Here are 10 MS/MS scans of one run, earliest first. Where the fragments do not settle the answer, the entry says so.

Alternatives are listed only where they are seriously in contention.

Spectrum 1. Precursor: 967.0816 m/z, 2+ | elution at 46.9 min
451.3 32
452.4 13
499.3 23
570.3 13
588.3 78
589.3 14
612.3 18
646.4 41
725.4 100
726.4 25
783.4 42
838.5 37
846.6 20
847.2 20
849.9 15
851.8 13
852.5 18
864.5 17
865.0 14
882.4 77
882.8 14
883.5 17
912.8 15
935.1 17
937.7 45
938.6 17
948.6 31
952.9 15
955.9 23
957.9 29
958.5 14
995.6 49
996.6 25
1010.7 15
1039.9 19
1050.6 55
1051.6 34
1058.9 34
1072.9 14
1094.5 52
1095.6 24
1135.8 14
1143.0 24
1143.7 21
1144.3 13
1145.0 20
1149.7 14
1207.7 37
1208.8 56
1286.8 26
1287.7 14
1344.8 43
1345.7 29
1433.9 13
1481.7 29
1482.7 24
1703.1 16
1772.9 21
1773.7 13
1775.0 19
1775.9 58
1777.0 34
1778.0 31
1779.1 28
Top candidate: [TMTpro]-GHFHVIVIHHK[TMTpro] isolated at M+1 [99%]
Modifications: a TMTpro tag on the N-terminus and a TMTpro tag on K11 | Matched intensity: 58% | Bond coverage: 9 of 10
Peak annotations: y(1) at 451.3, y(2) at 588.3, y(3) at 725.4, y(4) at 838.5, y(5) at 937.7, y(6) at 1050.6, y(7) at 1149.7, y(8) at 1286.8, y(9) at 1433.9, b(2) at 499.3, b(3) at 646.4, b(4) at 783.4, b(5) at 882.4, b(6) at 995.6, b(7) at 1094.5, b(8) at 1207.7, b(9) at 1344.8, b(10) at 1481.7, y(2)-H2O at 570.3, b(5)-H2O at 864.5, y(1) 13C at 452.4, y(2) 13C at 589.3, y(3) 13C at 726.4, y(5) 13C at 938.6, b(6) 13C at 996.6, y(6) 13C at 1051.6, b(7) 13C at 1095.6, y(8) 13C at 1287.7, b(9) 13C at 1345.7, b(10) 13C at 1482.7

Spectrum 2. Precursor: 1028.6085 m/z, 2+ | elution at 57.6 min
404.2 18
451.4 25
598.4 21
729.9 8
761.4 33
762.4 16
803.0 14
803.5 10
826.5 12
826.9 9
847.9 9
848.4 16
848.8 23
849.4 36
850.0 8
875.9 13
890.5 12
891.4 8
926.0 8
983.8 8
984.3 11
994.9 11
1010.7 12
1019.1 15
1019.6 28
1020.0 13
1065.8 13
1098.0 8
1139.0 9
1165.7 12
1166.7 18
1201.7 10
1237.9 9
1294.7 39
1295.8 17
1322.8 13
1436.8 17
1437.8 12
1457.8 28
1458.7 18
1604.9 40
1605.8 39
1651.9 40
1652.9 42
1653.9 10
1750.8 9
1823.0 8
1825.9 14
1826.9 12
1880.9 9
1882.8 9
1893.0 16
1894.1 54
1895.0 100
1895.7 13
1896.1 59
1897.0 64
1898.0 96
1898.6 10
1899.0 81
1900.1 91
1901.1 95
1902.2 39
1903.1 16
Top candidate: [TMTpro]-VSQNK[TMTpro]EYFK[TMTpro] isolated at M+1 [99%]
Modifications: a TMTpro tag on the N-terminus, a TMTpro tag on K5 and a TMTpro tag on K9 | Matched intensity: 31% | Bond coverage: 7 of 8
Peak annotations: y(1) at 451.4, y(2) at 598.4, y(3) at 761.4, y(4) at 890.5, y(5) at 1322.8, y(6) at 1436.8, y(8) at 1651.9, y(8)^2 at 826.5, b(1) at 404.2, b(5) at 1165.7, b(6) at 1294.7, b(7) at 1457.8, b(7)^2 at 729.9, b(8) at 1604.9, b(8)^2 at 803.0, prec-H2O^2 at 1019.1, y(3) 13C at 762.4, y(4) 13C at 891.4, b(6) 13C at 1295.8, y(6) 13C at 1437.8, b(7) 13C at 1458.7, b(8) 13C at 1605.8, y(8) 13C at 1652.9

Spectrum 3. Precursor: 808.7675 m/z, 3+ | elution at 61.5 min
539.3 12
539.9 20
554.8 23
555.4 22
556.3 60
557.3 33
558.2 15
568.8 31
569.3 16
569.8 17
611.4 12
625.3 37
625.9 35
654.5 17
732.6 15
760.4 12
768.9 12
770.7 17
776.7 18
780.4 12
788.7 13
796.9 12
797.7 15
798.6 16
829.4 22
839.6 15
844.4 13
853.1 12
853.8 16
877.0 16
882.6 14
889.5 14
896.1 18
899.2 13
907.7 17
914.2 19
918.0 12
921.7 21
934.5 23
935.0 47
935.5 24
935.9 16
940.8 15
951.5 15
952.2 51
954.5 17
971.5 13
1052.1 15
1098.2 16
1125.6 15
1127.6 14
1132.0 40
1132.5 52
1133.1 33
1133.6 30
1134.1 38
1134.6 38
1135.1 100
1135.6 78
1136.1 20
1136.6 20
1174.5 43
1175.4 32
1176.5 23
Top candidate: [TMTpro]-K[TMTpro]VN[Deamidated]WIGC[Carbamidomethyl]QGSEPHFR [35%] or [TMTpro]-K[TMTpro]VNWIGC[Carbamidomethyl]QGSEPHFR isolated at M+1 [10%] or none of these [55%]
Peak annotations, taking the likeliest candidate: y(4) at 556.3, y(7) at 829.4, y(10) at 1174.5, y(14)^2 at 844.4, b(3) at 951.5, b(4)^2 at 569.3, b(5)^2 at 625.9, b(6)^2 at 654.5, b(8)^2 at 798.6, b(11)^2 at 935.0, b(13)^2 at 1052.1, b(14)^2 at 1125.6, y(10) 13C at 1175.4

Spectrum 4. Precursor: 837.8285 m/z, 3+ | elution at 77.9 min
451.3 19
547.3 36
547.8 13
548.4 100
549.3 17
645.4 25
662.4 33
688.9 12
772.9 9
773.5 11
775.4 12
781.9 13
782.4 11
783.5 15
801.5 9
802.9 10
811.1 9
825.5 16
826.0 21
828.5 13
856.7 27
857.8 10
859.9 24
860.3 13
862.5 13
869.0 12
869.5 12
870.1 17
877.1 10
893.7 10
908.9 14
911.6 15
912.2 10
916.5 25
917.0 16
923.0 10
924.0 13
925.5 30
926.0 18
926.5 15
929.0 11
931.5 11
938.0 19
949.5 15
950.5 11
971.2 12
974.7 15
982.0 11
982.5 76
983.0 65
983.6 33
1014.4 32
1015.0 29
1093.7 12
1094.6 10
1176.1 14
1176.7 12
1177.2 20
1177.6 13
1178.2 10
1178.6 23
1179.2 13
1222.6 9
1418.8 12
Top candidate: [TMTpro]-K[TMTpro]NLEPVSWSSLNPK[TMTpro] [99%]
Modifications: a TMTpro tag on the N-terminus, a TMTpro tag on K1 and a TMTpro tag on K14 | Precursor mass error: -1.7 ppm | Matched intensity: 41% | Bond coverage: 9 of 13 | Species: Macaca mulatta
Peak annotations: y(1) at 451.3, y(2) at 548.4, y(3) at 662.4, y(4) at 775.4, y(5) at 862.5, y(6) at 949.5, y(8) at 1222.6, y(10) at 1418.8, b(4) at 1093.7, b(4)^2 at 547.3, b(7)^2 at 688.9, b(8)^2 at 781.9, b(9)^2 at 825.5, b(10)^2 at 869.0, b(11)^2 at 925.5, b(12)^2 at 982.5, y(6)-H2O at 931.5, b(6)^2 or y(3)-NH3 at 645.4, y(2) 13C at 549.3, y(6) 13C at 950.5, b(4) 13C at 1094.6

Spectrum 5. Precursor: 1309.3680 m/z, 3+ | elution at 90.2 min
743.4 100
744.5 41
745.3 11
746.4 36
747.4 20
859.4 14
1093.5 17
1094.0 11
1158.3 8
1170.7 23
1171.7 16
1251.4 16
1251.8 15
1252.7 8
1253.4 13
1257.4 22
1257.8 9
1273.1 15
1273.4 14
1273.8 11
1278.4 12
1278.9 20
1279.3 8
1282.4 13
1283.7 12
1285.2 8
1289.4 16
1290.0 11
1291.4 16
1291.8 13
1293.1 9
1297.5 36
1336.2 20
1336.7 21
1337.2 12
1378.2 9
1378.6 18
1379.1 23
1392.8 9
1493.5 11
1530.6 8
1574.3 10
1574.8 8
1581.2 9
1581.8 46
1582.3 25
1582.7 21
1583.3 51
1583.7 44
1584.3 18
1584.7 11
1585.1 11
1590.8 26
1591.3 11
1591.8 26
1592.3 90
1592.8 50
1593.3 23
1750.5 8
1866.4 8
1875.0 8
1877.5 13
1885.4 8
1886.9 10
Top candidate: [TMTpro]-NVLDC[Carbamidomethyl]C[Carbamidomethyl]ISLLTESSLK[TMTpro]PTDRRDPVLVC[Carbamidomethyl]R isolated at M+1 [55%] or none of these [45%]
Peak annotations: y(6) at 743.4, y(9) at 1170.7, b(4) at 746.4, b(19)^2 at 1378.6, b(22)^2 at 1592.3, b(22)-H2O^2 or b(22)-NH3^2 at 1583.3, y(6) 13C at 744.5, b(4) 13C at 747.4, y(9) 13C at 1171.7

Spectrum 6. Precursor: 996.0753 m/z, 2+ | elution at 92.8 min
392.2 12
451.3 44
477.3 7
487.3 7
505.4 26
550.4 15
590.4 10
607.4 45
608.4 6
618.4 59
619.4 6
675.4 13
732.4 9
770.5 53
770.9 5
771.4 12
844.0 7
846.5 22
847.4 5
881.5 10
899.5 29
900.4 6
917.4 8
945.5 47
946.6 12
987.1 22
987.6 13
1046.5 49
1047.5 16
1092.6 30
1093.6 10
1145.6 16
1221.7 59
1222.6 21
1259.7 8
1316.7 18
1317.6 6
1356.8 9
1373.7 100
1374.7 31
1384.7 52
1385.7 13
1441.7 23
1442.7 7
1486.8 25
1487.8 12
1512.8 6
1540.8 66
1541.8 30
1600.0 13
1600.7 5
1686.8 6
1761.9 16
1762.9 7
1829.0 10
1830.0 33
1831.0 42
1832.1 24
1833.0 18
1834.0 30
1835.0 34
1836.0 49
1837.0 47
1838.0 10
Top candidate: [TMTpro]-SLIGGNVFEYGVK[TMTpro] [99%]
Modifications: a TMTpro tag on the N-terminus and a TMTpro tag on K13 | Precursor mass error: -1.2 ppm | Matched intensity: 74% | Bond coverage: 12 of 12
Peak annotations: y(1) at 451.3, y(2) at 550.4, y(3) at 607.4, y(4) at 770.5, y(5) at 899.5, y(6) at 1046.5, y(7) at 1145.6, y(8) at 1259.7, y(9) at 1316.7, y(10) at 1373.7, y(11) at 1486.8, y(12) at 1600.0, b(1) at 392.2, b(2) at 505.4, b(3) at 618.4, b(4) at 675.4, b(5) at 732.4, b(6) at 846.5, b(7) at 945.5, b(8) at 1092.6, b(9) at 1221.7, b(10) at 1384.7, b(11) at 1441.7, b(12) at 1540.8, y(5)-H2O at 881.5, b(2)-H2O at 487.3, a(2) at 477.3, a(12) at 1512.8, a(3) or y(3)-NH3 at 590.4, a(10) or y(10)-NH3 at 1356.8, prec-H2O^2 at 987.1, y(3) 13C at 608.4, b(3) 13C at 619.4, b(6) 13C at 847.4, y(5) 13C at 900.4, b(7) 13C at 946.6, y(6) 13C at 1047.5, b(8) 13C at 1093.6, b(9) 13C at 1222.6, y(9) 13C at 1317.6, y(10) 13C at 1374.7, b(10) 13C at 1385.7, b(11) 13C at 1442.7, y(11) 13C at 1487.8, b(12) 13C at 1541.8

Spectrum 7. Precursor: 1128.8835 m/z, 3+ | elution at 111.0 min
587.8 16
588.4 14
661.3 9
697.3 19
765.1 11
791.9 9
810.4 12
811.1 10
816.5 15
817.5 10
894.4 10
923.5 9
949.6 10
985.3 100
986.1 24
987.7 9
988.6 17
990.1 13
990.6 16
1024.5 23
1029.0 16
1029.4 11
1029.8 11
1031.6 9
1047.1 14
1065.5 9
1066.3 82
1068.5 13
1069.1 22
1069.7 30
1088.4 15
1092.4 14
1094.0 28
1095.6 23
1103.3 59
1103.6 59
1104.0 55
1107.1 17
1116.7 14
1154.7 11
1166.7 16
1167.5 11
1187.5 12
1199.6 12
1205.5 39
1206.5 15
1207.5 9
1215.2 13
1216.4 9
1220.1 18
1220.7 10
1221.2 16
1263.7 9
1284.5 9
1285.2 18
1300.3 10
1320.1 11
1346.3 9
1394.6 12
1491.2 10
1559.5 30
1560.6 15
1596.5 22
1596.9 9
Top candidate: [TMTpro]-VLWLGDC[Carbamidomethyl]DMSDSSC[Carbamidomethyl]SSLAATLLANHSLR isolated at M+1 [90%]
Modifications: a TMTpro tag on the N-terminus, carbamidomethylation on C7 and carbamidomethylation on C14 | Matched intensity: 17% | Bond coverage: 11 of 27
Peak annotations: y(6) at 697.3, y(7) at 810.4, y(8) at 923.5, y(9) at 1024.5, y(10) at 1095.6, y(11) at 1166.7, y(24)^2 at 1284.5, y(27)^2 at 1491.2, b(4) at 816.5, b(6) at 988.6, b(8) at 1263.7, b(9) at 1394.6, y(17)^2 or y(25)^3 at 894.4, b(4) 13C at 817.5, y(11) 13C at 1167.5

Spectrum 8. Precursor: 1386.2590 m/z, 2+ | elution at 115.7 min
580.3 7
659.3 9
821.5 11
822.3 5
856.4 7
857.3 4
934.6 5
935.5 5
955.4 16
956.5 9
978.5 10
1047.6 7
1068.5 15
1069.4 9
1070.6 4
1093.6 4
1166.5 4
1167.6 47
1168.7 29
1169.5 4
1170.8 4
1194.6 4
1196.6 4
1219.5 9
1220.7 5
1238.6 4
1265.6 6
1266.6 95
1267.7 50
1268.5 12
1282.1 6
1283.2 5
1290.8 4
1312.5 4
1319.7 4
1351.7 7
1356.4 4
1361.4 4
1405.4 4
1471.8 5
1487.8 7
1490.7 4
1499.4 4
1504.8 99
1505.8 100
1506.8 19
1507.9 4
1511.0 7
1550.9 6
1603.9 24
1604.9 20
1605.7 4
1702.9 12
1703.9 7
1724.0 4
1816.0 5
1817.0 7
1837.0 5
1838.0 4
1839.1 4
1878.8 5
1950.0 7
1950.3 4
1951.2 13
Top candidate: [TMTpro]-C[Carbamidomethyl]DFEVLVVPWQNSSQLLK[TMTpro] isolated at M+1 [90%]
Modifications: a TMTpro tag on the N-terminus, carbamidomethylation on C1 and a TMTpro tag on K18 | Matched intensity: 69% | Bond coverage: 8 of 17
Peak annotations: y(7) at 1093.6, y(10) at 1504.8, y(11) at 1603.9, y(12) at 1702.9, y(13) at 1816.0, b(2) at 580.3, b(4) at 856.4, b(5) at 955.4, b(6) at 1068.5, b(7) at 1167.6, b(8) at 1266.6, b(13) at 1878.8, y(10)-NH3 at 1487.8, b(4) 13C at 857.3, b(5) 13C at 956.5, b(6) 13C at 1069.4, b(7) 13C at 1168.7, b(8) 13C at 1267.7, y(10) 13C at 1505.8, y(11) 13C at 1604.9, y(12) 13C at 1703.9

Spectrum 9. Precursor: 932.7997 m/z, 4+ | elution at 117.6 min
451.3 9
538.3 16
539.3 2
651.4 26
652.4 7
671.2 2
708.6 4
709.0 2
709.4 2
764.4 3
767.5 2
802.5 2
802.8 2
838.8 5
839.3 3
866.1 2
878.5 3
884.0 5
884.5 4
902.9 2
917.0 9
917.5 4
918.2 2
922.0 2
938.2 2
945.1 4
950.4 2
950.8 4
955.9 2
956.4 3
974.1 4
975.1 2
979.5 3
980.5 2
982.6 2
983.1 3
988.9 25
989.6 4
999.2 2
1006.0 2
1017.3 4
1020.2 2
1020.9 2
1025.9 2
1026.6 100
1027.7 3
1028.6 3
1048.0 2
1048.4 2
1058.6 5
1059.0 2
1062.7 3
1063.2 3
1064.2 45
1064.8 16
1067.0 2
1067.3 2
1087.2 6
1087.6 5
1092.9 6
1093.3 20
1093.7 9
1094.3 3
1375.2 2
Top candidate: [TMTpro]-LAQK[TMTpro]VPTADLEHVLPLAEDVTNILSK[TMTpro] isolated at M+1 [90%]
Modifications: a TMTpro tag on the N-terminus, a TMTpro tag on K4 and a TMTpro tag on K26 | Matched intensity: 64% | Bond coverage: 8 of 25 | Species: Macaca mulatta
Peak annotations: y(1) at 451.3, y(2) at 538.3, y(3) at 651.4, y(4) at 764.4, y(5) at 878.5, y(6) at 979.5, b(13)^2 at 1006.0, b(14)^2 at 1062.7, b(20)^3 at 917.0, b(22)^3 at 988.9, b(23)^3 at 1026.6, b(24)^3 at 1064.2, b(25)^3 at 1093.3, y(2) 13C at 539.3, y(3) 13C at 652.4, y(6) 13C at 980.5

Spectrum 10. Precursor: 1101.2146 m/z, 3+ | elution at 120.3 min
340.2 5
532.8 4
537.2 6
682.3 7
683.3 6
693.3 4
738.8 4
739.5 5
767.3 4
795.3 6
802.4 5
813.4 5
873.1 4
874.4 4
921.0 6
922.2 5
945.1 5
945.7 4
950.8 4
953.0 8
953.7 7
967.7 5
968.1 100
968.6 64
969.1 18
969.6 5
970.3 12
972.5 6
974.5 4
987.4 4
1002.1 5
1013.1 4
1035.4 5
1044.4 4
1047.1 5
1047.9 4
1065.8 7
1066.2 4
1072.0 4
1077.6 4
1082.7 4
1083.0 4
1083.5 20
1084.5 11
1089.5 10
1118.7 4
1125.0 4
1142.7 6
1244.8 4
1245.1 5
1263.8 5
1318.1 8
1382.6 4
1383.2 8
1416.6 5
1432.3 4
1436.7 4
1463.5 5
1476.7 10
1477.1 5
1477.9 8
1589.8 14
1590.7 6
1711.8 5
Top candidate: [TMTpro]-MWAQDGALWLLPALQEDSGTYIC[Carbamidomethyl]TTR isolated at M+1 [90%]
Modifications: a TMTpro tag on the N-terminus and carbamidomethylation on C23 | Matched intensity: 10% | Bond coverage: 5 of 25
Peak annotations: y(4) at 537.2, y(6) at 813.4, y(15) at 1711.8, b(3) at 693.3, b(10) at 1476.7, b(11) at 1589.8, b(20)^2 at 1244.8, b(11) 13C at 1590.7

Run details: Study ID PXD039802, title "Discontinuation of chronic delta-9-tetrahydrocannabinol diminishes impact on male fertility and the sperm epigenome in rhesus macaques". Organism(s): Macaca mulatta. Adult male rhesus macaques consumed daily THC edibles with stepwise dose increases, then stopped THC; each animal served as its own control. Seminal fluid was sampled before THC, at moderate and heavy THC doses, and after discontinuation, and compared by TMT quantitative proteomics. Recorded for this sample: run type: fraction series; material: seminal fluid; mixed conditions: pre-THC, moderate THC, heavy THC and post-discontinuation samples plus pooled reference. Proteins were subjected to digestion with trypsin. Measurements were performed with Orbitrap Fusion as the instrument. Low-resolution MS/MS; allow 0.5 m/z on fragment masses.